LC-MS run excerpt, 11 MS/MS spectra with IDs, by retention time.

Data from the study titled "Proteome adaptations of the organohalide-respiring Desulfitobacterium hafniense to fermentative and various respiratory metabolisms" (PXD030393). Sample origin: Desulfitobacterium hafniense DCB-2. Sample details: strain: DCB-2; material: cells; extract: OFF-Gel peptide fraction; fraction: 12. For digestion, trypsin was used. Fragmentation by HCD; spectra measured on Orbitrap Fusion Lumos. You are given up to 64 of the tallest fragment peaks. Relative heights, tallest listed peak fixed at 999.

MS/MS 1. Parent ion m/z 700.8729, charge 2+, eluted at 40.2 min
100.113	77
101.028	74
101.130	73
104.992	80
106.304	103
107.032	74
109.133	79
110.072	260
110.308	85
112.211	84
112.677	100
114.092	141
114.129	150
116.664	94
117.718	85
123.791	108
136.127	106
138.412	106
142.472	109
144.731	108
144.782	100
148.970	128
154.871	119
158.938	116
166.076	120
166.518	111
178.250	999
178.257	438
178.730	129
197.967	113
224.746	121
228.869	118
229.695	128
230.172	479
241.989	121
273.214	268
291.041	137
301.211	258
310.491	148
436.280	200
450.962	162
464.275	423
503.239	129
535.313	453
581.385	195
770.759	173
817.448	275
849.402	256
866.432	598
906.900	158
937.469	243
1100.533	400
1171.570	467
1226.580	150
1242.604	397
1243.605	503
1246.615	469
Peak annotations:
866.432	y8
937.469	y9 +A
1100.533	y10 +Y
301.211	b1 +(tmt)-A
464.275	b2 +Y
535.313	b3 +A
817.448	b6 +PGQ
849.402	y8-NH3
273.214	a1
436.280	a2
110.072	Imm-H
230.172	intact tag
Assignment: (tmt)-AYAPGQHGQSR, 0.90
Chemical formula: C57[13C]4H94N19[15N]O18
Bonds covered: 4 of 10

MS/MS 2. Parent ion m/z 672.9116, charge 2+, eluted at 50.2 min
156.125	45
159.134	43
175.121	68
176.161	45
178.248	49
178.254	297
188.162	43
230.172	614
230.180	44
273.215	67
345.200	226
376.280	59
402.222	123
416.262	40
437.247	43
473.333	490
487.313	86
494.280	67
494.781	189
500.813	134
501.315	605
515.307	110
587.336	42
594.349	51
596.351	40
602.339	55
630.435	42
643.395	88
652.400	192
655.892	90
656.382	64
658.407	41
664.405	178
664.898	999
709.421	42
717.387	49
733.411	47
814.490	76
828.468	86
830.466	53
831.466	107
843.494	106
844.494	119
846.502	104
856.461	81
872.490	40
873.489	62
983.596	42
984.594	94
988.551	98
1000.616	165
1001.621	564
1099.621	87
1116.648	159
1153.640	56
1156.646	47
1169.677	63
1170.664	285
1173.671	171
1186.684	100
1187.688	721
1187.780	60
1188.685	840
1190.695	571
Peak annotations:
376.280	y1 +K(tmt)
473.333	y2 +P
1000.616	y7
500.813	y7²⁺
345.200	b1 +(tmt)-D
402.222	b2 +G
515.307	b3 +L
602.339	b4 +S
872.490	b6 +NR
983.596	y7-NH3
487.313	a3
844.494	a6
230.172	intact tag
Assignment: (tmt)-DGLSNRPK(tmt), 0.90
Chemical formula: C52[13C]8H103N15[15N]2O17
Bonds covered: 6 of 7

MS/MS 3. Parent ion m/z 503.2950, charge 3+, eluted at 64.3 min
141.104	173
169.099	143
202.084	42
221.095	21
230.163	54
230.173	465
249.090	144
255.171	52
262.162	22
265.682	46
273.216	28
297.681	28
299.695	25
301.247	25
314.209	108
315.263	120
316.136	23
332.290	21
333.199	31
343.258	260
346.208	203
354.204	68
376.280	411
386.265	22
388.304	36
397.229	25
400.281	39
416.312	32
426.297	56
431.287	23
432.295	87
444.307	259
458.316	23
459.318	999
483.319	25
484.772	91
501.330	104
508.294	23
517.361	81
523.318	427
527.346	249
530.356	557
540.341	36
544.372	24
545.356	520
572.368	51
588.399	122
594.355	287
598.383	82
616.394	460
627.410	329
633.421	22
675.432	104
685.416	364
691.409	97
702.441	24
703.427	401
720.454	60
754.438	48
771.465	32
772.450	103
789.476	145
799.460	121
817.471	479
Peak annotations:
376.280	y1 +K(tmt)
523.318	y2 +M(ox)
262.162	y2²⁺
594.355	y3 +A
297.681	y3²⁺
691.409	y4 +P
346.208	y4²⁺
343.258	b1 +(tmt)-L
444.307	b2 +T
545.356	b3 +T
616.394	b4 +A
703.427	b5 +S
817.471	b6 +N
459.318	y2-CH4SO
230.163	y2-CH4SO²⁺
530.356	y3-CH4SO
265.682	y3-CH4SO²⁺
627.410	y4-CH4SO
314.209	y4-CH4SO²⁺
426.297	b2-H2O
527.346	b3-H2O
598.383	b4-H2O
685.416	b5-H2O
799.460	b6-H2O
315.263	a1
416.312	a2
517.361	a3
588.399	a4
675.432	a5
789.476	a6
754.438	precursor²⁺
141.104	PA-CO internal
169.099	PA internal
202.084	SN internal
316.136	PAM(ox) internal
230.173	intact tag
Assignment: (tmt)-LTTASNPAM(ox)K(tmt), 0.99
Chemical formula: C59[13C]8H116N14[15N]2O20S
Bonds covered: 9 of 9

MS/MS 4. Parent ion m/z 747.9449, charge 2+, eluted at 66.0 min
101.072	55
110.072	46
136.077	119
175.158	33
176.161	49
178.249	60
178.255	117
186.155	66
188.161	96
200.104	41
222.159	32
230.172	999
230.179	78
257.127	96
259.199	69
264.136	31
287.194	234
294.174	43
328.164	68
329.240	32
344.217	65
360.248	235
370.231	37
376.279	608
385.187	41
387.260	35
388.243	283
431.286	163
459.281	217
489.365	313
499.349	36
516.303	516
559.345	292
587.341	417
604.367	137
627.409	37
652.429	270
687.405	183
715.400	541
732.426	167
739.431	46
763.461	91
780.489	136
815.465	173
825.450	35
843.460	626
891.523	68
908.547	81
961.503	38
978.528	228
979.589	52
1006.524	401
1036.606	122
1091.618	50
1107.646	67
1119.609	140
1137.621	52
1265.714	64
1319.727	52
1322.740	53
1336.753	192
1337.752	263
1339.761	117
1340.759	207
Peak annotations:
376.279	y1 +K(tmt)
489.365	y2 +I
652.429	y3 +Y
780.489	y4 +Q
908.547	y5 +Q
979.589	y6 +A
1036.606	y7 +G
1107.646	y8 +A
287.194	b1 +(tmt)-G
388.243	b2 +T
459.281	b3 +A
516.303	b4 +G
587.341	b5 +A
715.400	b6 +Q
843.460	b7 +Q
1006.524	b8 +Y
1119.609	b9 +I
763.461	y4-NH3
891.523	y5-NH3
370.231	b2-H2O
825.450	b7-H2O
259.199	a1
360.248	a2
431.286	a3
559.345	a5
687.405	a6
815.465	a7
978.528	a8
1091.618	a9
739.431	precursor-NH3²⁺
200.104	AQ internal
257.127	QQ internal
328.164	AQQ internal
385.187	GAQQ internal
101.072	Imm-Q
136.077	Imm-Y
230.172	intact tag
Assignment: (tmt)-GTAGAQQYIK(tmt), 0.99
Chemical formula: C61[13C]8H113N15[15N]2O19
Bonds covered: 9 of 9

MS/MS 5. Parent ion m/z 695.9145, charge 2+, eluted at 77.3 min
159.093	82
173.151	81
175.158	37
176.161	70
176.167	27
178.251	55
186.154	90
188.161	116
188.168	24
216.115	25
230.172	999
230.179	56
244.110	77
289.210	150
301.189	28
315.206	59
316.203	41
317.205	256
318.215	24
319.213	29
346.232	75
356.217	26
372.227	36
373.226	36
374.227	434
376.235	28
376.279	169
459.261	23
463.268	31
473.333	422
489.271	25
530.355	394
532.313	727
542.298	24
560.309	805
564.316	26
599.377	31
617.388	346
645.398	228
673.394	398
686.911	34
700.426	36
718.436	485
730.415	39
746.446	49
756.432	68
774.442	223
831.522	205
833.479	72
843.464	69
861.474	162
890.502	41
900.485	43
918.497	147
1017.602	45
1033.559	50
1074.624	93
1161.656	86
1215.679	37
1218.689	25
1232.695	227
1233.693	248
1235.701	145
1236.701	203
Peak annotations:
376.279	y1 +K(tmt)
473.333	y2 +P
530.355	y3 +G
617.388	y4 +S
718.436	y5 +T
831.522	y6 +I
1017.602	y7 +W
1074.624	y8 +G
317.205	b1 +(tmt)-S
374.227	b2 +G
560.309	b3 +W
673.394	b4 +I
774.442	b5 +T
861.474	b6 +S
918.497	b7 +G
599.377	y4-H2O
700.426	y5-H2O
356.217	b2-H2O
542.298	b3-H2O
756.432	b5-H2O
843.464	b6-H2O
900.485	b7-H2O
289.210	a1
346.232	a2
532.313	a3
645.398	a4
746.446	a5
833.479	a6
890.502	a7
686.911	precursor-H2O²⁺
216.115	GW-CO internal
244.110	GW internal
159.093	Imm-W
230.172	intact tag
Assignment: (tmt)-SGWITSGPK(tmt), 0.99
Chemical formula: C58[13C]8H105N13[15N]2O17
Bonds covered: 8 of 8

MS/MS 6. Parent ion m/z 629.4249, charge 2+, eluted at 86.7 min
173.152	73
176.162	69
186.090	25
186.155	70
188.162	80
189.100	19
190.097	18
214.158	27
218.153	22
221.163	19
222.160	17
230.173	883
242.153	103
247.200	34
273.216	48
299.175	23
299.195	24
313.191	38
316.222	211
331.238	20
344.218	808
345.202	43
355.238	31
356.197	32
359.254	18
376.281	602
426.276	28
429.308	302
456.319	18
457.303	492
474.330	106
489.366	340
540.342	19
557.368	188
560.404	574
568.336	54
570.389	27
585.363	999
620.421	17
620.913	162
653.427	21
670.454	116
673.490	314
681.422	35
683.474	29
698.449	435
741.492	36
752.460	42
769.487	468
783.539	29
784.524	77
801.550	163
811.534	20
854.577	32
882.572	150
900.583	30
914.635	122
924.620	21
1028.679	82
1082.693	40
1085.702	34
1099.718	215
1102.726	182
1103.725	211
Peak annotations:
376.281	y1 +K(tmt)
489.366	y2 +I
560.404	y3 +A
673.490	y4 +I
801.550	y5 +Q
914.635	y6 +L
344.218	b1 +(tmt)-N
457.303	b2 +L
585.363	b3 +Q
698.449	b4 +I
769.487	b5 +A
882.572	b6 +I
359.254	y1-NH3
784.524	y5-NH3
568.336	b3-NH3
681.422	b4-NH3
752.460	b5-NH3
316.222	a1
429.308	a2
557.368	a3
670.454	a4
741.492	a5
854.577	a6
620.421	precursor-H2O²⁺
620.913	precursor-NH3²⁺
214.158	LQ-CO internal
242.153	LQ internal
313.191	QIA internal
355.238	LQI internal
426.276	LQIA internal
230.173	intact tag
Assignment: (tmt)-NLQIAIK(tmt), 0.99
Chemical formula: C52[13C]8H106N12[15N]2O14
Bonds covered: 6 of 6

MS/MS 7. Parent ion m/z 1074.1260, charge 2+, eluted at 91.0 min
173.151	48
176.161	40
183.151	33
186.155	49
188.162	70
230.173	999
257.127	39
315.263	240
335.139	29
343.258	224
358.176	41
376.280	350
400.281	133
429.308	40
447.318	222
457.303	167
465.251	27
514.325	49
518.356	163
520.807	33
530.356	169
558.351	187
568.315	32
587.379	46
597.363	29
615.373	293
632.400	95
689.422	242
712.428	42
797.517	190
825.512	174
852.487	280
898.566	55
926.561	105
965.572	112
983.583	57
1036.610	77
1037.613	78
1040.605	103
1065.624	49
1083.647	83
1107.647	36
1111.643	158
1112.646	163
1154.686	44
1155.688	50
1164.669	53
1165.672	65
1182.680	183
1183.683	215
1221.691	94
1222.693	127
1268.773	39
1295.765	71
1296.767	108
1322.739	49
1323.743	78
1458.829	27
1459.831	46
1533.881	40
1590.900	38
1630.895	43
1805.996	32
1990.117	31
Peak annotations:
376.280	y1 +K(tmt)
447.318	y2 +A
518.356	y3 +A
632.400	y4 +N
689.422	y5 +G
852.487	y6 +Y
965.572	y7 +I
1036.610	y8 +A
1107.647	y9 +A
1164.669	y10 +G
1221.691	y11 +G
1322.739	y12 +T
343.258	b1 +(tmt)-I
400.281	b2 +G
457.303	b3 +G
558.351	b4 +T
615.373	b5 +G
712.428	b6 +P
825.512	b7 +L
926.561	b8 +T
983.583	b9 +G
1040.605	b10 +G
1111.643	b11 +A
1182.680	b12 +A
1295.765	b13 +I
1458.829	b14 +Y
597.363	b5-H2O
315.263	a1
429.308	a3
530.356	a4
587.379	a5
797.517	a7
898.566	a8
1083.647	a11
1154.686	a12
257.127	NAA internal
335.139	YGN internal
230.173	intact tag
1037.613	y8+i
1112.646	b11+i
1155.688	a12+i
1165.672	y10+i
1183.683	b12+i
1222.693	y11+i
1296.767	b13+i
1323.743	y12+i
1459.831	b14+i
Assignment: (tmt)-IGGTGPLTGGAAIYGNAAK(tmt), 0.99
Chemical formula: C90[13C]8H161N23[15N]2O28
Bonds covered: 18 of 18

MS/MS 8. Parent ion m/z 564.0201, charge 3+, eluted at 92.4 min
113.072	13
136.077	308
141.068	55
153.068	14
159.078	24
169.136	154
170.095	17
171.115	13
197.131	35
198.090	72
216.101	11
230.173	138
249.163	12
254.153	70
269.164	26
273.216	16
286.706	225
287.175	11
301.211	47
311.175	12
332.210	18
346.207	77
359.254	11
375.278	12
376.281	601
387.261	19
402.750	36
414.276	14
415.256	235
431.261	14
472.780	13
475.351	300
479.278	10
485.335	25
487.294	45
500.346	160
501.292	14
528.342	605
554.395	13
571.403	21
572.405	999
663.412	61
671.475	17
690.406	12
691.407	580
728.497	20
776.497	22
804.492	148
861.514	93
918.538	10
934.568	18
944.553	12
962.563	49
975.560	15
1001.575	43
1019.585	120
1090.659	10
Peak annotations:
376.281	y1 +K(tmt)
475.351	y2 +V
572.405	y3 +P
286.706	y3²⁺
671.475	y4 +V
728.497	y5 +G
301.211	b1 +(tmt)-A
415.256	b2 +N
528.342	b3 +I
691.407	b4 +Y
804.492	b5 +L
861.514	b6 +G
962.563	b7 +T
1019.585	b8 +G
359.254	y1-NH3
554.395	y3-H2O
944.553	b7-H2O
1001.575	b8-H2O
273.216	a1
387.261	a2
500.346	a3
663.412	a4
776.497	a5
934.568	a7
141.068	GT-H2O internal
159.078	GT internal
169.136	VP-CO internal
171.115	LG internal
197.131	VP internal
198.090	GTG-H2O internal
216.101	GTG internal
254.153	GVP internal
136.077	Imm-Y
230.173	intact tag
Assignment: (tmt)-ANIYLGTGVPVK(tmt), 0.99
Chemical formula: C73[13C]8H134N16[15N]2O20
Bonds covered: 11 of 11

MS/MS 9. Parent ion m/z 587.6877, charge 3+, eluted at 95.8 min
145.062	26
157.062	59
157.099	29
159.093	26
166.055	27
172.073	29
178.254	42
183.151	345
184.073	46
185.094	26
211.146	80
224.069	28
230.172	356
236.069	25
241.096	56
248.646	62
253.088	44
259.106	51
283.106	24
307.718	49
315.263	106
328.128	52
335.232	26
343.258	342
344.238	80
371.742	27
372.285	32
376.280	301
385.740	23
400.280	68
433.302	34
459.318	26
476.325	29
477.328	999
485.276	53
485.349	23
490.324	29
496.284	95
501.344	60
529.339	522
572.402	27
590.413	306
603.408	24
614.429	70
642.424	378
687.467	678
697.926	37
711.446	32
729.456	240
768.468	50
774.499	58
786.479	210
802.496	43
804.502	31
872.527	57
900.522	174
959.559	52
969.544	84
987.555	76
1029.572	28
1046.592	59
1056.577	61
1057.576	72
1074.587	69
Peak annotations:
376.280	y1 +K(tmt)
477.328	y2 +T
590.413	y3 +I
687.467	y4 +P
344.238	y4²⁺
774.499	y5 +S
343.258	b1 +(tmt)-I
529.339	b2 +W
642.424	b3 +I
729.456	b4 +S
786.479	b5 +G
900.522	b6 +N
987.555	b7 +S
1074.587	b8 +S
459.318	y2-H2O
572.402	y3-H2O
335.232	y4-H2O²⁺
711.446	b4-H2O
768.468	b5-H2O
969.544	b7-H2O
1056.577	b8-H2O
315.263	a1
501.344	a2
614.429	a3
872.527	a6
959.559	a7
1046.592	a8
145.062	SG internal
157.099	SP-CO internal
172.073	GN internal
183.151	PI-CO internal
185.094	SP internal
211.146	PI internal
241.096	SGN-H2O internal
259.106	SGN internal
159.093	Imm-W
230.172	intact tag
1057.576	b8-H2O+i
Assignment: (tmt)-IWISGNSSPITK(tmt), 0.99
Chemical formula: C75[13C]8H135N17[15N]2O22
Bonds covered: 11 of 11

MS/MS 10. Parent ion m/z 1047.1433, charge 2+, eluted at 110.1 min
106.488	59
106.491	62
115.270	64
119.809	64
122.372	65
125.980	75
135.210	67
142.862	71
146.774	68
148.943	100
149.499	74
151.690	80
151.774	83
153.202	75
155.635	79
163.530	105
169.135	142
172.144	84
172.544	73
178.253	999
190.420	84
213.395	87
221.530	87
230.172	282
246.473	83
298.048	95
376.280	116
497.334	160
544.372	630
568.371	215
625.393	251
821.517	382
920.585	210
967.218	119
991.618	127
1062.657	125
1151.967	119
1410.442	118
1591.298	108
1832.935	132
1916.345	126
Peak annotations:
376.280	y1 +K(tmt)
544.372	y3 +PA
497.334	b3 +(tmt)-GPL
568.371	b4 +A
625.393	b5 +G
821.517	b7 +PV
920.585	b8 +V
991.618	b9 +A
1062.657	b10 +A
230.172	intact tag
Assignment: (tmt)-GPLAGPVVAATC(cam)ILPAK(tmt), 0.99
Chemical formula: C90[13C]8H167N21[15N]2O24S
Bonds covered: 9 of 16

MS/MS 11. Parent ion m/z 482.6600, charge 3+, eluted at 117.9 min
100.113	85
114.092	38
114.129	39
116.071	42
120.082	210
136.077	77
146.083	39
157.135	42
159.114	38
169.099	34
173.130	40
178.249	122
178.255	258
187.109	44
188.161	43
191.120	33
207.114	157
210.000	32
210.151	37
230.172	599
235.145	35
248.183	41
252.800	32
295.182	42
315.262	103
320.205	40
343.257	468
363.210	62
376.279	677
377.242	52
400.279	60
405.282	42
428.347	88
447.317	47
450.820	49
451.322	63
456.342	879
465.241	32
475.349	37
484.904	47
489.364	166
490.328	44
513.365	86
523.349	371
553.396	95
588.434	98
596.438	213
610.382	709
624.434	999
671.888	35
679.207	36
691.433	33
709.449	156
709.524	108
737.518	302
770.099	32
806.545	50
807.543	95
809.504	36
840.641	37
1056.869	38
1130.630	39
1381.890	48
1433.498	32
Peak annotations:
376.279	y1 +K(tmt)
523.349	y2 +F
610.382	y3 +S
709.449	y4 +V
343.257	b1 +(tmt)-L
456.342	b2 +I
553.396	b3 +P
624.434	b4 +A
737.518	b5 +I
315.262	a1
428.347	a2
596.438	a4
709.524	a5
159.114	VS-CO internal
169.099	PA internal
187.109	VS internal
120.082	Imm-F
230.172	intact tag
Assignment: (tmt)-LIPAIVSFK(tmt), 0.99
Chemical formula: C65[13C]8H122N12[15N]2O15
Bonds covered: 8 of 8